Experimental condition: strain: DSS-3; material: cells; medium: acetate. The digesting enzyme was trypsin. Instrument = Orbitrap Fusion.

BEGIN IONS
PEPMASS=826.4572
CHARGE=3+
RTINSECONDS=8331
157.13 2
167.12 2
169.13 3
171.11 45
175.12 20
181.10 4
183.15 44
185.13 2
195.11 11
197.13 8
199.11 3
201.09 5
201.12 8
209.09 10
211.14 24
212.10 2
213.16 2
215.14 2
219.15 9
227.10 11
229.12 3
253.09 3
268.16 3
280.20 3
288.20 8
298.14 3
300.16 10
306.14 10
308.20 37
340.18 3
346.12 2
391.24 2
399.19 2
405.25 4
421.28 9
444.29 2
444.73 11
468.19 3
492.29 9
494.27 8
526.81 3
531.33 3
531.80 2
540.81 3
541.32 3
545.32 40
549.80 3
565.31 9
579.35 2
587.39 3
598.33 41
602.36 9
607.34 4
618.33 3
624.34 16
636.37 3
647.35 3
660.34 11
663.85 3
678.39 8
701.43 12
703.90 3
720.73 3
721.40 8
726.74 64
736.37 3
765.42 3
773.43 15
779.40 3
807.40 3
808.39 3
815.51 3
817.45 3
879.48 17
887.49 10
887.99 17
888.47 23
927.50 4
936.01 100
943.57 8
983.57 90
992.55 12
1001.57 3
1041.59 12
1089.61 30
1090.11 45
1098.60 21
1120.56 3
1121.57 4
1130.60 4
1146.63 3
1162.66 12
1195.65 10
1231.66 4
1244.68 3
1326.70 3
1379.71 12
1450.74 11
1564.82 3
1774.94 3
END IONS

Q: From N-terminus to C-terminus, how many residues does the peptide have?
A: 23 residues long.

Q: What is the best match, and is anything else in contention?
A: VAEPPLPPILAGSHDPLLDWALR
Confidence: 0.99

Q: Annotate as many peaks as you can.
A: 175.12 = y1+; 288.20 = y2+; 545.32 = y4+; 660.34 = y5+; 773.43 = y6+; 983.57 = y8+; 1098.60 = y9+; 549.80 = y9++; 618.33 = y10++; 1379.71 = y12+; 1450.74 = y13+; 887.49 = y16++; 936.01 = y17++; 992.55 = y18++; 1089.61 = y20++; 726.74 = y20+++; 171.11 = b2+; 300.16 = b3+; 607.34 = b6+; 927.50 = y17-NH3++; 579.35 = a6+; 157.13 = int. LA-CO; 167.12 = int. PP-CO; 183.15 = int. PL-CO; 185.13 = int. LA; 195.11 = int. PP; 199.11 = int. EP-CO; 201.09 = int. AE; 201.12 = int. LD-CO; 209.09 = int. EP-H2O; 211.14 = int. PL; 227.10 = int. EP; 229.12 = int. LD; 253.09 = int. HD; 298.14 = int. AEP; 308.20 = int. PPL; 405.25 = int. PPLP; 421.28 = int. LPPI; 887.99 = y16++ isotope; 1090.11 = y20++ isotope